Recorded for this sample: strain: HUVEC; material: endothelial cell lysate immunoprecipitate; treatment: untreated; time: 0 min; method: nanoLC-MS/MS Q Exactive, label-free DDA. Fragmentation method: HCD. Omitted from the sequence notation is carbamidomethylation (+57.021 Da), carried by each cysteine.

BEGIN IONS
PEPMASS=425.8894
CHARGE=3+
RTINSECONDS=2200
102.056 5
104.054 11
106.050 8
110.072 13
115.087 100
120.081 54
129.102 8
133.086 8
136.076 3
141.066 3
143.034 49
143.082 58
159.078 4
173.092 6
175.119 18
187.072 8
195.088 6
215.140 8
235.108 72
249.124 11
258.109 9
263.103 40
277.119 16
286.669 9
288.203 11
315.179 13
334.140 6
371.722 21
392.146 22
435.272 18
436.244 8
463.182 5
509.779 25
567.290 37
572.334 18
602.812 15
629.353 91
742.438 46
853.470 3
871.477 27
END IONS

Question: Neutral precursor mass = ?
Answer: A neutral mass of 1274.646 Da follows from (m/z − 1.00728) × 3.

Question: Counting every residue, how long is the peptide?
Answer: Its length is 11 residues.

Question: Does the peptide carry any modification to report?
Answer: No, nothing to report.

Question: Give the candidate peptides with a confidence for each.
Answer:
1. AADFEIGHFLR | very strong

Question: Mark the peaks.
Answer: 102.06 is imm. E | 110.07 is imm. H | 115.09 is a2 | 120.08 is imm. F | 143.08 is b2 | 159.08 is internal-AD-28 | 175.12 is y1 | 187.07 is internal-AD | 195.09 is internal-GH | 235.11 is internal-DF-28 | 249.12 is internal-FE-28 | 258.11 is b3 | 263.10 is internal-DF | 277.12 is internal-FE | 286.67 is y4^2 | 288.20 is y2 | 315.18 is y5^2 | 334.14 is internal-ADF | 371.72 is y6^2 | 392.15 is internal-DFE | 435.27 is y3 | 436.24 is y7^2 | 463.18 is internal-ADFE | 509.78 is y8^2 | 567.29 is y9^2 | 572.33 is y4 | 602.81 is y10^2 | 629.35 is y5 | 742.44 is y6 | 853.47 is y7-18 | 871.48 is y7